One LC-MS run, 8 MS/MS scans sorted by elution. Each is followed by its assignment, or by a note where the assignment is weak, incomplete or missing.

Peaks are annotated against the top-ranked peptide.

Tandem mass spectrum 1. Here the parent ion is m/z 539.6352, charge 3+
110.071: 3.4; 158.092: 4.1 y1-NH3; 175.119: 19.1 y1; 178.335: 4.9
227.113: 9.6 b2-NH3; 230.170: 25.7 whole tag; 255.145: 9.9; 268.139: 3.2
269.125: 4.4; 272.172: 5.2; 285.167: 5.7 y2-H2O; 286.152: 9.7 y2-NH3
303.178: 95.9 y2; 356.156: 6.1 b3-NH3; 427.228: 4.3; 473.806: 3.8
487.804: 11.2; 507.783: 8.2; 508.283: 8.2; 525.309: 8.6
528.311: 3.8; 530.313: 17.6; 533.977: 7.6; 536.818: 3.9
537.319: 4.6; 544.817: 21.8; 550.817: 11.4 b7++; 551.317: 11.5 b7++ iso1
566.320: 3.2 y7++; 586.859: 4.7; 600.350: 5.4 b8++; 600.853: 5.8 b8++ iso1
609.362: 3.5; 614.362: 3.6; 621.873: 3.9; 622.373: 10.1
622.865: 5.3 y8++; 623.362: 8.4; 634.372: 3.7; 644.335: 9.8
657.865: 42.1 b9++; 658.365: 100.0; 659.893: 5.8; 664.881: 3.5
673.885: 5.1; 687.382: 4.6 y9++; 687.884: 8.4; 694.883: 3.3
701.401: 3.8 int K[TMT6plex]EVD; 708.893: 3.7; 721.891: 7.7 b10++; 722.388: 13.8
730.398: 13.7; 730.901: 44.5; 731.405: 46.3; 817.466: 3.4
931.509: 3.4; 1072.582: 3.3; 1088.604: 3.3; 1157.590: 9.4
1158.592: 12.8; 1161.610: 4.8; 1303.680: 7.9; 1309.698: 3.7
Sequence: SRELQK[TMT6plex]EVDQR
Reliability: firm

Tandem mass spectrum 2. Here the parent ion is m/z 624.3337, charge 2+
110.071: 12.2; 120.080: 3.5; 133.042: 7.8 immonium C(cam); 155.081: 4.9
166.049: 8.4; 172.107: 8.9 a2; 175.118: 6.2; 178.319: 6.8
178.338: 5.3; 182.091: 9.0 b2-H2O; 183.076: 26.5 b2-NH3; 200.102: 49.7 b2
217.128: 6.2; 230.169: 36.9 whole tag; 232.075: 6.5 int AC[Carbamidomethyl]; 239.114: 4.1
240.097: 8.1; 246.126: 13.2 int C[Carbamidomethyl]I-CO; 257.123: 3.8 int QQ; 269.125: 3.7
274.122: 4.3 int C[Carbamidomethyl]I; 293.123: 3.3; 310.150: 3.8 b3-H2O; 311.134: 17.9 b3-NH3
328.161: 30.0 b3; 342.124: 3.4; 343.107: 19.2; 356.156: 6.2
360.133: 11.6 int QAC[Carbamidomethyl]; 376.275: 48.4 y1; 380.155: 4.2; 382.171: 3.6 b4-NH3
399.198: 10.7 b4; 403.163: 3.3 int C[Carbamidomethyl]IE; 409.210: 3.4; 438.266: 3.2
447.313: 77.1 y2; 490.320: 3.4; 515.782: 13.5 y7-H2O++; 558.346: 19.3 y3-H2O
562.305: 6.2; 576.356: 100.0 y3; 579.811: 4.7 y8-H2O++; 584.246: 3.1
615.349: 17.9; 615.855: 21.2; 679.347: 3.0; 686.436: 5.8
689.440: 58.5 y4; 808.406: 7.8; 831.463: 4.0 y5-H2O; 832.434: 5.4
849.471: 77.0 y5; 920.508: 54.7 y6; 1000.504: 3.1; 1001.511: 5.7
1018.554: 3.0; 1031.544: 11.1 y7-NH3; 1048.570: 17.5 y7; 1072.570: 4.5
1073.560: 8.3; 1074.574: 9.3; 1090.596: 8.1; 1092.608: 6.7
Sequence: AQQAC[Carbamidomethyl]IEAK[TMT6plex]
Reliability: firm

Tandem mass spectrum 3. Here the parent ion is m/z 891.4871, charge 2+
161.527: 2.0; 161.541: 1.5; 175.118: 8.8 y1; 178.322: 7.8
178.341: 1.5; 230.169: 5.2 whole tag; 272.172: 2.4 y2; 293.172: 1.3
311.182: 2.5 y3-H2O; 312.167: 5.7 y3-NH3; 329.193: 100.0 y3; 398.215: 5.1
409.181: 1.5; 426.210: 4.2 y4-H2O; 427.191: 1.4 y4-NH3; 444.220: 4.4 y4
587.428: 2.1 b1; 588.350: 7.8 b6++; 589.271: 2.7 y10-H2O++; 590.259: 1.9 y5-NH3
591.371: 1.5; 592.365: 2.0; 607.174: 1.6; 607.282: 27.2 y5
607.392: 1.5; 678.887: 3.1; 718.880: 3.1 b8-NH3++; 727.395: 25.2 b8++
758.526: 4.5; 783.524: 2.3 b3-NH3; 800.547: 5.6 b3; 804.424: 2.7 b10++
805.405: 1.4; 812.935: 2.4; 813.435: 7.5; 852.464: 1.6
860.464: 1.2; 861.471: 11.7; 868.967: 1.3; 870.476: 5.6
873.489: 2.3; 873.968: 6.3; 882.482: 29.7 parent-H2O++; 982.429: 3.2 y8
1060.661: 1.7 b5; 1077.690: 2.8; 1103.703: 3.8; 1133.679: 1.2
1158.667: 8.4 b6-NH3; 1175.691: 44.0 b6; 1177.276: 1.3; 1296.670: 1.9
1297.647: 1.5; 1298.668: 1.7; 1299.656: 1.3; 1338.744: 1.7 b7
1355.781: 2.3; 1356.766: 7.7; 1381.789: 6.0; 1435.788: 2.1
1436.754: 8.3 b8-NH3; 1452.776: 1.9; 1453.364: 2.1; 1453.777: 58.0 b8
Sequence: [TMT6plex]-K[TMT6plex]GRPYDYN[Deamidated]GPR
Reliability: firm

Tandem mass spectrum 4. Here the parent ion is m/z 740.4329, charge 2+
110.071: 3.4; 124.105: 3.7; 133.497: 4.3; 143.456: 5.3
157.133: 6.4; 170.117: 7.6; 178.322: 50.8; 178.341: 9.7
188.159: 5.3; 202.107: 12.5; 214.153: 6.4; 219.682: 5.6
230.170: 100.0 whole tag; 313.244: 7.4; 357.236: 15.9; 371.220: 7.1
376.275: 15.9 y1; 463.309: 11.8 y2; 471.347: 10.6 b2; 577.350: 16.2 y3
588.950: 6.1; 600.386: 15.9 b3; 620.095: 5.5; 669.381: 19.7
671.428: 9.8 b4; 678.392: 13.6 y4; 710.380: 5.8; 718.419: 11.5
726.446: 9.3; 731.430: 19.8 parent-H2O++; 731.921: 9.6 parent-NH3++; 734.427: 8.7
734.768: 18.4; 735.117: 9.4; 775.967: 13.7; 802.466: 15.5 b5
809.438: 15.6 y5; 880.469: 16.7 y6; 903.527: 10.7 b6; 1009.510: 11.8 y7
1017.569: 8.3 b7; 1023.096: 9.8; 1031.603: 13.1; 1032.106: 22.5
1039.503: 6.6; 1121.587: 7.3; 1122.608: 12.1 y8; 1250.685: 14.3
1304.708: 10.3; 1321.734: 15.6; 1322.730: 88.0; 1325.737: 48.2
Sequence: K[TMT6plex]LEAMTNSK[TMT6plex]
Reliability: tentative
Other possibilities: [TMT6plex]-KLEAMTNSK[TMT6plex], tentative

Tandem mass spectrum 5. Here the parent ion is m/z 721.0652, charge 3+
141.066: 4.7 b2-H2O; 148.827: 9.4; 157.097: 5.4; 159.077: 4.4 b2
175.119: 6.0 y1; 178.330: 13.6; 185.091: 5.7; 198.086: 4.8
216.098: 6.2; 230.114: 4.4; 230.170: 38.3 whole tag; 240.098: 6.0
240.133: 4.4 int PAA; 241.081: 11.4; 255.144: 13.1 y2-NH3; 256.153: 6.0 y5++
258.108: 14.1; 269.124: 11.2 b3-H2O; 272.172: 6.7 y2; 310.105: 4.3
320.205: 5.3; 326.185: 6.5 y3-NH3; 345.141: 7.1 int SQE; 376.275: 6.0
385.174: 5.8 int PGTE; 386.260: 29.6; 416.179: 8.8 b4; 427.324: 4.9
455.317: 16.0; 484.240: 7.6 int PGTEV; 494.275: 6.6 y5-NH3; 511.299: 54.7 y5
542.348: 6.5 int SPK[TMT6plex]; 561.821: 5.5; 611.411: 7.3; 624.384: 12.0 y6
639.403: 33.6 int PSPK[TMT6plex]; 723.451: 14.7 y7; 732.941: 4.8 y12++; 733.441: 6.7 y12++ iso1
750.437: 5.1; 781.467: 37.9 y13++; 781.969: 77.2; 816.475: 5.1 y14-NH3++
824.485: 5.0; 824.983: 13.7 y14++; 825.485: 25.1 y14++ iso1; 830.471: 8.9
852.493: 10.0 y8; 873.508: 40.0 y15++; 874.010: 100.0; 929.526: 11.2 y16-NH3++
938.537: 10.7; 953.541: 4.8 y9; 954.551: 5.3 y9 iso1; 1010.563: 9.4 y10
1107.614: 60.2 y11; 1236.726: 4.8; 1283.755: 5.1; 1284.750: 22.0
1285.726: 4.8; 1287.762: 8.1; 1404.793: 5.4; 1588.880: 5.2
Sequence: ASQEPSPK[TMT6plex]PGTEVIPAAPR
Reliability: firm

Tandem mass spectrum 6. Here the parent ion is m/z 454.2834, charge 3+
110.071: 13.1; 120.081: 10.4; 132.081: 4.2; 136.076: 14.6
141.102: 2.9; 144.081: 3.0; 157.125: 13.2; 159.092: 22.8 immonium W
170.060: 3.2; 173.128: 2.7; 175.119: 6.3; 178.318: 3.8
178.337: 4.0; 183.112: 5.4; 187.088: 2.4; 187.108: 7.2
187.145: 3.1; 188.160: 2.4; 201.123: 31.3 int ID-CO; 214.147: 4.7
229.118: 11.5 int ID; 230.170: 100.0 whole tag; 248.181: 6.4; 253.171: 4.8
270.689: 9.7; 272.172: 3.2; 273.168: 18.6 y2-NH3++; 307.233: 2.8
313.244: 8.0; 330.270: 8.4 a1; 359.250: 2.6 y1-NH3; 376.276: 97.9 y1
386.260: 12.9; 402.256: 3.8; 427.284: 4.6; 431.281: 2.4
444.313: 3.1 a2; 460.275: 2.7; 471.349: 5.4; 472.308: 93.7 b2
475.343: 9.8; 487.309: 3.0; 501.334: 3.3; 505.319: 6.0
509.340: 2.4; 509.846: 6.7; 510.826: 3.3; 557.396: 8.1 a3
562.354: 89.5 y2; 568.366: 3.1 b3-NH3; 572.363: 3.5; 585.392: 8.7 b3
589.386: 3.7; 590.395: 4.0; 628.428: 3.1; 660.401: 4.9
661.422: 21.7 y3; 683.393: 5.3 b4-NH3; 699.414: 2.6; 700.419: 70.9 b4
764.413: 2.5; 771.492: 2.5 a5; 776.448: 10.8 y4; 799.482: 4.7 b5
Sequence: K[TMT6plex]NIDVWK[TMT6plex]
Reliability: tentative
Other possibilities: [TMT6plex]-KNIDVWK[TMT6plex], speculative

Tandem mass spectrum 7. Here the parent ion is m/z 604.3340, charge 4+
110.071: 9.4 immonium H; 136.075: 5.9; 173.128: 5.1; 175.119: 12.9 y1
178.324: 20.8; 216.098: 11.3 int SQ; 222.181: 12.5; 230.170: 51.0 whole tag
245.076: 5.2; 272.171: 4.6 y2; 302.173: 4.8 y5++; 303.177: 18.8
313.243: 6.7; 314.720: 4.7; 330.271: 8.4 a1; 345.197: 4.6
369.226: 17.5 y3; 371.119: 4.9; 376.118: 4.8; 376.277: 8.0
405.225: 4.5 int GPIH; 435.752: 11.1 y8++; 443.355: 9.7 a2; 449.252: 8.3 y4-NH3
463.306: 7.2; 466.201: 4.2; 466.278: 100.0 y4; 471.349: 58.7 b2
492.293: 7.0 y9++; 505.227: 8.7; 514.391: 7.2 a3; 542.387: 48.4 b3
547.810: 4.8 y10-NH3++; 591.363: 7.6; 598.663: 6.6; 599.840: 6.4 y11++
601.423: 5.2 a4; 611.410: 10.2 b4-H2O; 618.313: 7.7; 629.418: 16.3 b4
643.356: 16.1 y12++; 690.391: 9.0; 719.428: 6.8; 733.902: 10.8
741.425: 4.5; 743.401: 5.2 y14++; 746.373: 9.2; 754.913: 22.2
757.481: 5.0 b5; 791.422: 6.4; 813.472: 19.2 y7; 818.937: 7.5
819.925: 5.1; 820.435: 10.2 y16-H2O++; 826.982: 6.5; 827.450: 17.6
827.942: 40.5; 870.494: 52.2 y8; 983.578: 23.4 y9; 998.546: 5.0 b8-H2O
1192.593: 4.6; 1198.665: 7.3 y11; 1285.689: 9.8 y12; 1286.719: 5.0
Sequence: K[TMT6plex]LASQGDSISSQLGPIHPPPR
Reliability: good

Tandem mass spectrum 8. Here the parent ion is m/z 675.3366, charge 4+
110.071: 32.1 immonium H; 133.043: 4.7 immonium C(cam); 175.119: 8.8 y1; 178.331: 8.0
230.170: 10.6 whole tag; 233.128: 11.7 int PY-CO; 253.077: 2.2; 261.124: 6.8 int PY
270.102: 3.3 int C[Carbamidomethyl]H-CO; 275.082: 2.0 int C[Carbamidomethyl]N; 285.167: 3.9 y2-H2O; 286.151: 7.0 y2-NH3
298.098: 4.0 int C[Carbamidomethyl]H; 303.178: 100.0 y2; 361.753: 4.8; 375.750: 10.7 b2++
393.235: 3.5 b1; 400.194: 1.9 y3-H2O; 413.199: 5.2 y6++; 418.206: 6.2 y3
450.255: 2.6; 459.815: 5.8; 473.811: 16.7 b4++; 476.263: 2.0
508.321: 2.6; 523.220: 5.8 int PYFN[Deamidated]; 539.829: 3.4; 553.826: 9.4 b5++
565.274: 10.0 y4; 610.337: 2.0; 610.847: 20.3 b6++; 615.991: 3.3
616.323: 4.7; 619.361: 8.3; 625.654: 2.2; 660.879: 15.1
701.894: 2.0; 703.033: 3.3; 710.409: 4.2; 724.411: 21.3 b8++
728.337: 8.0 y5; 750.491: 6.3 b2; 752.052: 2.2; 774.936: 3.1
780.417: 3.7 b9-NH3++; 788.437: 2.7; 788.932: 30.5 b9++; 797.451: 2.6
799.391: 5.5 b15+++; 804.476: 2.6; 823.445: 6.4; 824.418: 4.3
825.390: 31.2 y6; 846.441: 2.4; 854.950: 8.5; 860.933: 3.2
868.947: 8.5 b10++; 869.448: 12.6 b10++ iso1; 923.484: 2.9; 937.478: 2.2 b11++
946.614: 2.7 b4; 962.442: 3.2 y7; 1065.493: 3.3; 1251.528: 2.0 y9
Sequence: [TMT6plex]-YK[TMT6plex]PVC[Carbamidomethyl]NQVEC[Carbamidomethyl]HPYFN[Deamidated]QR
Reliability: firm

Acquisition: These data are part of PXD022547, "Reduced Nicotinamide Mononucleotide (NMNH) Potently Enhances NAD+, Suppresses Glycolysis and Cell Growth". Material from Homo sapiens was analysed. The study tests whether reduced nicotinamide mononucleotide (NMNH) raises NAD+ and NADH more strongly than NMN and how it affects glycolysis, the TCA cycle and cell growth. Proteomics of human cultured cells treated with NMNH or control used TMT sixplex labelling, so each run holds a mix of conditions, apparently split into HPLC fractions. The sample: material: cultured cells. Peptides were produced with trypsin as the protease. The measurements used Orbitrap Fusion Lumos as the mass spectrometer and HCD for fragmentation.